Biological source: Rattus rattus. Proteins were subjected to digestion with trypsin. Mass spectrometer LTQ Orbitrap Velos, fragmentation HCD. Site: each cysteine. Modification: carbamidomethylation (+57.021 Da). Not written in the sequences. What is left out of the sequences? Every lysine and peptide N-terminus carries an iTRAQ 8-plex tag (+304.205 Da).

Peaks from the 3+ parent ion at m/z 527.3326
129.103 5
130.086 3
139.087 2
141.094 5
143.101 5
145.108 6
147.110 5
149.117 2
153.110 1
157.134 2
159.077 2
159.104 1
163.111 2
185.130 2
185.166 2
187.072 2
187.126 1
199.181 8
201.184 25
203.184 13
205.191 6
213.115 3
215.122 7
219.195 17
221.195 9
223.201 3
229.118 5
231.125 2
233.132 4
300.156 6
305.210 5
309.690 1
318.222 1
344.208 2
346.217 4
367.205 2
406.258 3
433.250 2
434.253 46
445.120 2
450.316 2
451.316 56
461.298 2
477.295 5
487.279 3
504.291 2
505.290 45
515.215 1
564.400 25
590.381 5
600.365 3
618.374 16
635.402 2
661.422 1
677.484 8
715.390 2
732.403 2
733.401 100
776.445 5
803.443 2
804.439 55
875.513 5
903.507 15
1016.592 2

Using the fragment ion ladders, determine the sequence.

For precursor m/z 527.3326 and charge 3+: neutral mass 1578.976 Da.

y ions in order from the C-terminus, measured from water plus a proton (19.018):
y1 451.316: +432.298 = K(+304.21)
y2 564.400: +113.084 = L/I
y3 677.484: +113.084 = L/I
From the last y ion to the intact peptide (MH+): 902.50 = an unresolved gap

For the b series, read from the N-terminus and start from a proton (1.007):
b1 434.253: +433.246 = E with the terminal +304.21
b2 505.290: +71.037 = A
b3 618.374: +113.084 = L/I
b4 733.401: +115.027 = D
b5 804.439: +71.038 = A
b6 903.507: +99.068 = V
b7 1016.592: +113.085 = L/I
MH+ less water exceeds the last b ion by 545.38, corresponding to possibly K(+304.21) + L/I (order not shown)

The assignment is EALDAVLIK, and calculation gives its mass as 1578.981 Da. The steps do not tell L from I, so the letters chosen there are not shown by the ladders.

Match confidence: near certain
Ion assignments:
157.134 → int AL-CO
159.077 → int DA-CO
185.130 → int AL
187.072 → int DA
229.118 → int LD
300.156 → int ALD
305.210 → whole tag
406.258 → a1
434.253 → b1
451.316 → y1
477.295 → a2
487.279 → b2-H2O
505.290 → b2
564.400 → y2
590.381 → a3
600.365 → b3-H2O
618.374 → b3
677.484 → y3
715.390 → b4-H2O
733.401 → b4
776.445 → a5
804.439 → b5
875.513 → a6
903.507 → b6
1016.592 → b7